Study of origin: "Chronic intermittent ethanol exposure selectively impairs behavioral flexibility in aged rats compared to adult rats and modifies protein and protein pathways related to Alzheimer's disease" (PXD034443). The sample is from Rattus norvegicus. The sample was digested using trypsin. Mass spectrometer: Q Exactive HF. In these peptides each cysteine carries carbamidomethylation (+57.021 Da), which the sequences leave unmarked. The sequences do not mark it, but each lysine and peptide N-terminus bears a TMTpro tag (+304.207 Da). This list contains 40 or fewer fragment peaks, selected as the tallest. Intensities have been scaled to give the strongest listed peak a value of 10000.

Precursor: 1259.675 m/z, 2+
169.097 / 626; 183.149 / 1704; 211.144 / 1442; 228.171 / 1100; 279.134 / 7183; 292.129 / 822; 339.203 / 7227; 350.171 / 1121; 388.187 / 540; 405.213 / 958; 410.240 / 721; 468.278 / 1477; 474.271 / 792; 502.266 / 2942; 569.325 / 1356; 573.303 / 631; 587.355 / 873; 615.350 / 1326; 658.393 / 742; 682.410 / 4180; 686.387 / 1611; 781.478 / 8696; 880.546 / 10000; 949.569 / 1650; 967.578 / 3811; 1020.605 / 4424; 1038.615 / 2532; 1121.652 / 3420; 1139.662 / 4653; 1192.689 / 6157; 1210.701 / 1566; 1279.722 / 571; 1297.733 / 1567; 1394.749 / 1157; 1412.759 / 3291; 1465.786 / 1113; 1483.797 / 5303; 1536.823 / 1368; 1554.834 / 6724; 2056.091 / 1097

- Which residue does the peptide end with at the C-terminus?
  Y (tyrosine).

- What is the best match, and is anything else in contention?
  YTIVVSATASDAAPLQYLAPY (99%)

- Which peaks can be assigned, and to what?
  [(279.134, "y2"), (350.171, "y3"), (468.278, "b1"), (569.325, "b2"), (682.410, "b3"), (781.478, "b4"), (880.546, "b5"), (967.578, "b6"), (1038.615, "b7"), (1139.662, "b8"), (1210.701, "b9"), (1297.733, "b10"), (1412.759, "b11"), (1483.797, "b12"), (1554.834, "b13"), (2056.091, "b17"), (949.569, "b6-H2O"), (1020.605, "b7-H2O"), (1121.652, "b8-H2O"), (1192.689, "b9-H2O"), (1279.722, "b10-H2O"), (1394.749, "b11-H2O"), (1465.786, "b12-H2O"), (1536.823, "b13-H2O"), (169.097, "internal AP"), (183.149, "internal PL-CO"), (211.144, "internal PL"), (292.129, "internal QY"), (339.203, "internal PLQ"), (405.213, "internal LQY"), (410.240, "internal APLQ"), (502.266, "internal PLQY"), (615.350, "internal PLQYL"), (686.387, "internal PLQYLA")]

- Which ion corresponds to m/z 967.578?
  What appears at m/z 967.578 is b6, namely the first 6 residues (YTIVVS), charge 1+.

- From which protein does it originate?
  ATP synthase F(1) complex subunit alpha, mitochondrial (Atp5f1a, P15999), residues 271 to 291; the same sequence is also encoded elsewhere (other genes: 1).

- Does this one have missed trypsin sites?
  It has none.